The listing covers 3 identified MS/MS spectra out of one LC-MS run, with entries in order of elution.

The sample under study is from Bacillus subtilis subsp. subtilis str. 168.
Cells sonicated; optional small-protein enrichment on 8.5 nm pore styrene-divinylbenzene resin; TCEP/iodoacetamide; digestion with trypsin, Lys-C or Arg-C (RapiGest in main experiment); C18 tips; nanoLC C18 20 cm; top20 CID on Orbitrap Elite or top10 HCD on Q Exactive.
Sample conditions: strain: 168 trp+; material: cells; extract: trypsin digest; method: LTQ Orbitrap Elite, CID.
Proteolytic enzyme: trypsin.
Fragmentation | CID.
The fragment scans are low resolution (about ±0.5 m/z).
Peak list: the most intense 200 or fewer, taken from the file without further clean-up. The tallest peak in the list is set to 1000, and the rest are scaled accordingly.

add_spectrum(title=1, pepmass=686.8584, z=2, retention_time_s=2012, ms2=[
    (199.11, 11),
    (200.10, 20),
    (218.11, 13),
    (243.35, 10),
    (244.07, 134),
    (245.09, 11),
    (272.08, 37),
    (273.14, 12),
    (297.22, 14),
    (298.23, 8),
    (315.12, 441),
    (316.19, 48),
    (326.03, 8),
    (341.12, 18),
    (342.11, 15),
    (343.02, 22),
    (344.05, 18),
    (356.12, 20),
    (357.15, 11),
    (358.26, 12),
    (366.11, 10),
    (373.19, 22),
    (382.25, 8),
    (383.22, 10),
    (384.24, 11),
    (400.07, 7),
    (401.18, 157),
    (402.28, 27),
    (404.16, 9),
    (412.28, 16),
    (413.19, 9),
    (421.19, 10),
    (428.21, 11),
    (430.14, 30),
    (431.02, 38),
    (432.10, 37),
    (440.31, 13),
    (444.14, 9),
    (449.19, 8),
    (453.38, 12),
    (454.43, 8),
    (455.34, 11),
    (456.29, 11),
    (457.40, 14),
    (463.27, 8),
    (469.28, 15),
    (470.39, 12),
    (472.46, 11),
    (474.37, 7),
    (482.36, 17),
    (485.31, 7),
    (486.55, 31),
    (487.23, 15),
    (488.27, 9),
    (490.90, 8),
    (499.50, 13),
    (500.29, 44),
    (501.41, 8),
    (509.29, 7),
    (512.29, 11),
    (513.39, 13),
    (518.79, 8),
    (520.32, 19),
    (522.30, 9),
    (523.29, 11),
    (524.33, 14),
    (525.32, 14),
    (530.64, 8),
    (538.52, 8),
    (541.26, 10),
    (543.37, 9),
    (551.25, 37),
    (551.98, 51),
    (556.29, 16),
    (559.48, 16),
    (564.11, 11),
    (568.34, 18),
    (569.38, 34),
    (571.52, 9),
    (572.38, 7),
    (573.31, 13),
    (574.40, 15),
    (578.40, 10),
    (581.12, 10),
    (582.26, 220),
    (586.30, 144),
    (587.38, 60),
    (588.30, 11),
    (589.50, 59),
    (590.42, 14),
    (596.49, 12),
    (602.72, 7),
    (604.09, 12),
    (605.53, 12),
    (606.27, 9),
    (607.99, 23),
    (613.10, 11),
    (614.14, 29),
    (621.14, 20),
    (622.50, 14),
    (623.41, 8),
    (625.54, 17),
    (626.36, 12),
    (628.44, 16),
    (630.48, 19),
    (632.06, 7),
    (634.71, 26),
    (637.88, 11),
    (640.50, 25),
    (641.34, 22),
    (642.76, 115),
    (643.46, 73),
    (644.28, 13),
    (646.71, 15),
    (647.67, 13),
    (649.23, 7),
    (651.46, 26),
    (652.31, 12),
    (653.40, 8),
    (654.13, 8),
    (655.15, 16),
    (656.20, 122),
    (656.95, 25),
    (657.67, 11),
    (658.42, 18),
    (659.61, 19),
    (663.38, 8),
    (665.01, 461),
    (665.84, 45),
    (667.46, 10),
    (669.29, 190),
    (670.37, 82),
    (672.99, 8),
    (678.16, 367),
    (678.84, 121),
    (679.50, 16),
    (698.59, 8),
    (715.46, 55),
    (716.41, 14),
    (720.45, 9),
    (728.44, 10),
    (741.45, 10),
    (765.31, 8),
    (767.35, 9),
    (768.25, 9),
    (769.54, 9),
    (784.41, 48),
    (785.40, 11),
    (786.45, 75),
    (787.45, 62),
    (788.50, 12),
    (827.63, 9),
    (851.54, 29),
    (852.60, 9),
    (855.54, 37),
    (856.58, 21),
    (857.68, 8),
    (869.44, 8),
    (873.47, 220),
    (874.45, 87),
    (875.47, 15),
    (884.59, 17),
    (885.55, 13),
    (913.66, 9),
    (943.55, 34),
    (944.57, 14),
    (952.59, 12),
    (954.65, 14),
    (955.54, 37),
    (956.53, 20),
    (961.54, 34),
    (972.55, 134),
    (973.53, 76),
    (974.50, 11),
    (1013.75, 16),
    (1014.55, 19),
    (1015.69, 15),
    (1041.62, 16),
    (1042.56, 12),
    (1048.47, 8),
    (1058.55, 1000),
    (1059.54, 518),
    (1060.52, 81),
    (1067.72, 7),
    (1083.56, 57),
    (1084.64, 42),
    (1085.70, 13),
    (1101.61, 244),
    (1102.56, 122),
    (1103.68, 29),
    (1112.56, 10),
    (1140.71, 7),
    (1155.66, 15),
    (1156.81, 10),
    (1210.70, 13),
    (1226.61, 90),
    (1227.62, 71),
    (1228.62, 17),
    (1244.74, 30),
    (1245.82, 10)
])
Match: (+57.02)-TIEVSAERDPAK, probability 0.90
Modified residues: carbamidomethylation on the N-terminus | Share of listed intensity explained: 55% | Species: Bacillus subtilis
Ions assigned:
244.07 → a(2)
272.08 → b(2)
315.12 → y(3)
373.19 → a(3)
401.18 → b(3)
402.28 → b(3) 13C
430.14 → y(4)
500.29 → b(4)
501.41 → b(4) 13C
586.30 → y(5)
607.99 → y(11)^2
640.50 → b(6)-H2O
678.16 → p-H2O^2
678.84 → p-NH3^2
715.46 → y(6)
716.41 → y(6) 13C
786.45 → y(7)
787.45 → b(7)
788.50 → b(7) 13C
855.54 → y(8)-H2O
856.58 → y(8)-H2O 13C
873.47 → y(8)
874.45 → y(8) 13C
943.55 → b(8)
944.57 → b(8) 13C
955.54 → y(9)-NH3
956.53 → y(9)-NH3 13C
972.55 → y(9)
973.53 → y(9) 13C
1058.55 → b(9)
1059.54 → b(9) 13C
1083.56 → y(10)-H2O
1101.61 → y(10)
1102.56 → y(10) 13C
1226.61 → b(11)
1227.62 → b(11) 13C

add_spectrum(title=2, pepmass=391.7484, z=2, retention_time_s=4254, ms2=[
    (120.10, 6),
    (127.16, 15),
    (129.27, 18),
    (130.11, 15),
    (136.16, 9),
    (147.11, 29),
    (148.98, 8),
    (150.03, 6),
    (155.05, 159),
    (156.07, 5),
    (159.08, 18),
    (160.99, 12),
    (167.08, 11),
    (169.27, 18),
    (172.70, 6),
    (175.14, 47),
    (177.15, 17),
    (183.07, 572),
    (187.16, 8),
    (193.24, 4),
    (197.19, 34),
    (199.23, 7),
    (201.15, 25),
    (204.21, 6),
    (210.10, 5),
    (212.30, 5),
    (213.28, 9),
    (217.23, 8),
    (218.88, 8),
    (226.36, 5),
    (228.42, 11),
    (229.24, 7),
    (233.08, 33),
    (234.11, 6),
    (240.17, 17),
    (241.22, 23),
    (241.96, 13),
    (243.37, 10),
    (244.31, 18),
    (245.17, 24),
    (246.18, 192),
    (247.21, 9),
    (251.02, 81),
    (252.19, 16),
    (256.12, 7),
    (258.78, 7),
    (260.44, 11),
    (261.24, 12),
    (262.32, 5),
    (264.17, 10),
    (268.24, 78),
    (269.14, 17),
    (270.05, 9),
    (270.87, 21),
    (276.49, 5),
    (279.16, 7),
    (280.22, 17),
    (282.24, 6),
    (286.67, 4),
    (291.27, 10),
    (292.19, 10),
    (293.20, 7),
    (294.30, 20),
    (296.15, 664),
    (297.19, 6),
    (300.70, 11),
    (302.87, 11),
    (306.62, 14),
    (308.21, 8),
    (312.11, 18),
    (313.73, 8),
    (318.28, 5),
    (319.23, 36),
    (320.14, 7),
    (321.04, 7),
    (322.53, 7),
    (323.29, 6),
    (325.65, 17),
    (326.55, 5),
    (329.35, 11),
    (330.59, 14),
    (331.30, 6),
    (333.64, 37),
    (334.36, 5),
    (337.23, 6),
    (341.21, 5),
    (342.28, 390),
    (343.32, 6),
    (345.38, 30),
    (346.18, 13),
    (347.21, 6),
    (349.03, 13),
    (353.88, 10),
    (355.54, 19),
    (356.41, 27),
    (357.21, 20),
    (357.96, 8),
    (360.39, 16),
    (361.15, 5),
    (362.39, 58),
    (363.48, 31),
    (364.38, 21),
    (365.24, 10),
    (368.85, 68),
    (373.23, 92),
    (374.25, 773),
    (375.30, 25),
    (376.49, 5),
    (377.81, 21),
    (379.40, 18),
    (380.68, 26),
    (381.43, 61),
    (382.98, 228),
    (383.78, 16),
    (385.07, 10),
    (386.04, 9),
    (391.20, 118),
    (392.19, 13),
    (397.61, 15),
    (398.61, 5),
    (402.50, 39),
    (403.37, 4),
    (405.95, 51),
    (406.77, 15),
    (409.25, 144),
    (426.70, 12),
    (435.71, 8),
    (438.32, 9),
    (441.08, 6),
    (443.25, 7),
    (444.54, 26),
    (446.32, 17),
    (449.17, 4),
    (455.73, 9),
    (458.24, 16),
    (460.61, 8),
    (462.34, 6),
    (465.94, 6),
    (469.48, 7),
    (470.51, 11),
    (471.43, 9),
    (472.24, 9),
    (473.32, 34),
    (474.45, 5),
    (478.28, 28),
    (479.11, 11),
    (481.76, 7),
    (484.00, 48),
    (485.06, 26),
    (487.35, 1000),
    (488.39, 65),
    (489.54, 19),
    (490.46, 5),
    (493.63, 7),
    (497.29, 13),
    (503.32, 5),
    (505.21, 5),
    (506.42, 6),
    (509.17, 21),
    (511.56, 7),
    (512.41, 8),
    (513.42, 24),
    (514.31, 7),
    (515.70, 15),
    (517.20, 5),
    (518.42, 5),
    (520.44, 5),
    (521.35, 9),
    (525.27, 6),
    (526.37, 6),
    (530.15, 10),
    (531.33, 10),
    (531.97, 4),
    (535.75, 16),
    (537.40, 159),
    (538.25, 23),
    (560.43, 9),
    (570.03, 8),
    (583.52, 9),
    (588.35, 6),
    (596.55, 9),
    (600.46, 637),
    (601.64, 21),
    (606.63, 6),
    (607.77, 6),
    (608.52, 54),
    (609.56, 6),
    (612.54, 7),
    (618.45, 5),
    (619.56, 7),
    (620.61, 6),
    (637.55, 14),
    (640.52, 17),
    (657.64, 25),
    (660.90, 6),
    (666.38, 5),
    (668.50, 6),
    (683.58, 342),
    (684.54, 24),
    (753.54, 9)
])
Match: (+26.02)-VGLLQAR, probability 0.85
Modified residues: an acetaldehyde adduct on the N-terminus | Share of listed intensity explained: 59% | Species: Bacillus subtilis
Ions assigned:
155.05 → a(2)
175.14 → y(1)
183.07 → b(2)
246.18 → y(2)
268.24 → a(3)
296.15 → b(3)
374.25 → y(3)
375.30 → y(3) 13C
382.98 → p-H2O^2
409.25 → b(4)
487.35 → y(4)
488.39 → y(4) 13C
537.40 → b(5)
538.25 → b(5) 13C
600.46 → y(5)
601.64 → y(5) 13C
608.52 → b(6)
609.56 → b(6) 13C

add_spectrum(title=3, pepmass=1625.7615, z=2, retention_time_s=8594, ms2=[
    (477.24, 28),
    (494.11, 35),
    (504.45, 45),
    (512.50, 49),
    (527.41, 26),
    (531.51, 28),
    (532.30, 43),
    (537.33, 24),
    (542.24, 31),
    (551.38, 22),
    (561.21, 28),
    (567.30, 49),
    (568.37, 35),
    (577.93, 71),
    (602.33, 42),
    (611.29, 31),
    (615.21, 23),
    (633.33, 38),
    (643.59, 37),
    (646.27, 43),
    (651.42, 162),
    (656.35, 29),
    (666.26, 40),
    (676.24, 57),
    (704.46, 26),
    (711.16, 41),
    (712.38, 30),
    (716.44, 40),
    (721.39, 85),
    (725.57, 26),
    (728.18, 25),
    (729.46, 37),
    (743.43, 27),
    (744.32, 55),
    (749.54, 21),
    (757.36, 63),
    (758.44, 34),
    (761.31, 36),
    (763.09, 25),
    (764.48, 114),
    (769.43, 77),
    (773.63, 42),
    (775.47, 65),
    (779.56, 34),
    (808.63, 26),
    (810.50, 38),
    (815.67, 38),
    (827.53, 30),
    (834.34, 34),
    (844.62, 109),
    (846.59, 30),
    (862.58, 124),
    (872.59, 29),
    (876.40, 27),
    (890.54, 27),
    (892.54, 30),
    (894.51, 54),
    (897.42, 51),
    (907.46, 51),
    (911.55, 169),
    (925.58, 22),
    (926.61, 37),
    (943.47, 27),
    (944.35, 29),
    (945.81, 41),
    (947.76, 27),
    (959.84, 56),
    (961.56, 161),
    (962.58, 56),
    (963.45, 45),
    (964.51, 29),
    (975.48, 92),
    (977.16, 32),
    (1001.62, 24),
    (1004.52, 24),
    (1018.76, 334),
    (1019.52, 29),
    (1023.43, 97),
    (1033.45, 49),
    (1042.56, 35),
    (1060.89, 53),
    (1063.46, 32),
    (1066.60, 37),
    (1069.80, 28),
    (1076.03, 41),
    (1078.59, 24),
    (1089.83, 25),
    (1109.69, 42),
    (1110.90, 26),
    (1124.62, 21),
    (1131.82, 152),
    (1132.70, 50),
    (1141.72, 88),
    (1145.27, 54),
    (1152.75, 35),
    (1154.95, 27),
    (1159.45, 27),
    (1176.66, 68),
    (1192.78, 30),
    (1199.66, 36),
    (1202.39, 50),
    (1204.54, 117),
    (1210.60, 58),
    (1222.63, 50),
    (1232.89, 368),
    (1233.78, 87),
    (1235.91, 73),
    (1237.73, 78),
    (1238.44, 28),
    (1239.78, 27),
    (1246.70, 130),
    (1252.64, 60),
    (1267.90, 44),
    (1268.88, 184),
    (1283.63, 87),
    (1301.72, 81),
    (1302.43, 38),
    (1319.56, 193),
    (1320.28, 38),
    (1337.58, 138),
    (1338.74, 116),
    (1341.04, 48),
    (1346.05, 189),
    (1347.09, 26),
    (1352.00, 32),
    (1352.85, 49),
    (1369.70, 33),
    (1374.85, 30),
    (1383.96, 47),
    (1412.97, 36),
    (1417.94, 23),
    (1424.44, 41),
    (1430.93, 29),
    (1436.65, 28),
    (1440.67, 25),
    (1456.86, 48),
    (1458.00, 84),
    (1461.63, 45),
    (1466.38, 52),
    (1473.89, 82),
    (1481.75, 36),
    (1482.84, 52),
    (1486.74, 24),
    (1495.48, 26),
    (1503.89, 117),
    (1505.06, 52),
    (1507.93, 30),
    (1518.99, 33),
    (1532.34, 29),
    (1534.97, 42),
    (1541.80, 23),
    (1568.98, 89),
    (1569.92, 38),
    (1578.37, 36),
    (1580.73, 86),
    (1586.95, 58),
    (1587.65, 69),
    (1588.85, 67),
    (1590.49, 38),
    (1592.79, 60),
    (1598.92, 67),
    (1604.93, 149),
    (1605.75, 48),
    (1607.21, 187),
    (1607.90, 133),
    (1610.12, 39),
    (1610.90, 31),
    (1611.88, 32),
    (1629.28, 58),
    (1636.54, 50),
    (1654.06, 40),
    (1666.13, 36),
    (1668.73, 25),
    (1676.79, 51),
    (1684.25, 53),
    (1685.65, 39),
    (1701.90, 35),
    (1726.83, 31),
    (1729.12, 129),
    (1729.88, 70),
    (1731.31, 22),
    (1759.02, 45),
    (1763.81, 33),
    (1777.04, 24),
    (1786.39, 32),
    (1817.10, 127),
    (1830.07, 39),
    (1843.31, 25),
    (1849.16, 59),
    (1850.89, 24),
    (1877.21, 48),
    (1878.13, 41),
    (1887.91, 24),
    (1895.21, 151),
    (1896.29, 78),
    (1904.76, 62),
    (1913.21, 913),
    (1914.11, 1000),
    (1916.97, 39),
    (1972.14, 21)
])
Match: VDTQSDESVDTC(+57.02)PSTPGQLTLGNMLVDELK with an M+1 precursor, probability 0.90
Modified residues: carbamidomethylation on C12 | Share of listed intensity explained: 38% | Species: Bacillus subtilis
Ions assigned:
504.45 → y(4)
531.51 → b(5)
775.47 → b(7)
844.62 → b(8)-H2O
862.58 → b(8)
961.56 → b(9)
962.58 → b(9) 13C
1018.76 → y(9)
1131.82 → y(10)
1132.70 → y(10) 13C
1232.89 → y(11)
1233.78 → y(11) 13C
1319.56 → b(12)-H2O
1337.58 → b(12)
1338.74 → b(12) 13C
1346.05 → y(12)
1347.09 → y(12) 13C
1473.89 → y(13)
1503.89 → b(14)-H2O
1505.06 → b(14)-H2O 13C
1604.93 → b(15)-H2O
1701.90 → b(16)-H2O
1729.12 → y(16)
1887.91 → b(18)-NH3
1895.21 → y(18)-H2O
1896.29 → y(18)-H2O 13C
1913.21 → y(18)
1914.11 → y(18) 13C